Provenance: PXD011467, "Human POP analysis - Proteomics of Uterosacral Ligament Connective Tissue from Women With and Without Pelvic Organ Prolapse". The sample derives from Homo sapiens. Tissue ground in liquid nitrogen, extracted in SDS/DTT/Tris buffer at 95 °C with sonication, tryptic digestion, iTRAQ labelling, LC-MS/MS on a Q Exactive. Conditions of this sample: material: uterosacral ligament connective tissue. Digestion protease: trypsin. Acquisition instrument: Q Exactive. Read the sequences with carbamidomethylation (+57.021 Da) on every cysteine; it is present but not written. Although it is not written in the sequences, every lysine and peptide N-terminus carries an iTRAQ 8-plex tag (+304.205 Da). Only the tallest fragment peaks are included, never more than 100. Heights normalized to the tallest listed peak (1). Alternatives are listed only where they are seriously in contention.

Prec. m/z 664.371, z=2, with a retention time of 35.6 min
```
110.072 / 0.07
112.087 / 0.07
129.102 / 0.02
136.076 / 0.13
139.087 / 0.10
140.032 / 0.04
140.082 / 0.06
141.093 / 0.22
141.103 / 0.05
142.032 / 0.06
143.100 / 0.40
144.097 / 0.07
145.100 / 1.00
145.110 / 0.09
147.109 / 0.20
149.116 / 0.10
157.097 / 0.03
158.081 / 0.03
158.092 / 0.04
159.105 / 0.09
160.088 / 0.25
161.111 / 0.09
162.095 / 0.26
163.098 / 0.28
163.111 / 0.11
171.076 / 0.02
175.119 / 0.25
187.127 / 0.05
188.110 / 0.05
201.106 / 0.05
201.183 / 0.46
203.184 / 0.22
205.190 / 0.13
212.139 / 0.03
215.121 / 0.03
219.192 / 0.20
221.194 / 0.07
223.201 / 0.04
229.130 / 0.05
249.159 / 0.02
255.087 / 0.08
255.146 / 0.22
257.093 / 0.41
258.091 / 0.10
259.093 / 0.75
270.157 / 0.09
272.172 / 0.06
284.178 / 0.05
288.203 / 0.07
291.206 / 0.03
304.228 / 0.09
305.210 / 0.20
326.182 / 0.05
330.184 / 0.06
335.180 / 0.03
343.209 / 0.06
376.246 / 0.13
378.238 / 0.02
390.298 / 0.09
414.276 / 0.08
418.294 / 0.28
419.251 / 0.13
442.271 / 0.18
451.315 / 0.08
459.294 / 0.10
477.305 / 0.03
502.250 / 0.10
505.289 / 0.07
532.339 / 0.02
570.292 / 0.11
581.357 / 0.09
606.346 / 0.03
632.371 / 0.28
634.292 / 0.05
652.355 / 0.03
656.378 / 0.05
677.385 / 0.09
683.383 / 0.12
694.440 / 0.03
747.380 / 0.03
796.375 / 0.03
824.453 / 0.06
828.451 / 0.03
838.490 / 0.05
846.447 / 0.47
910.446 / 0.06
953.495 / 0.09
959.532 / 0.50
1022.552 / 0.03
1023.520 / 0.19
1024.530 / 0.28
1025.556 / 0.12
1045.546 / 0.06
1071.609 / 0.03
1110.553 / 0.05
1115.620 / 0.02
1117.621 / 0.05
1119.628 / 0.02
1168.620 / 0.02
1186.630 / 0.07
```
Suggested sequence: IYISGM(+15.99)APR [good]
Explained intensity: 21%
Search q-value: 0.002
Organism: Homo sapiens
Residues whose order the peaks leave open: S4-G5
Peak annotations:
Imm-R-NH3 112.087
Imm-Y 136.076
y1-NH3 158.092
y1 175.119
y2-NH3 255.146
y2 272.172
whole tag 305.210
y3-NH3 326.182
y3 343.209
a1 390.298
b1 418.294
b2 581.357
precursor-CH4SO 2+ 632.371
y6 634.292
y7-CH4SO 683.383
b3 694.440
y7 747.380
b5 838.490
y8-CH4SO 846.447
y8 910.446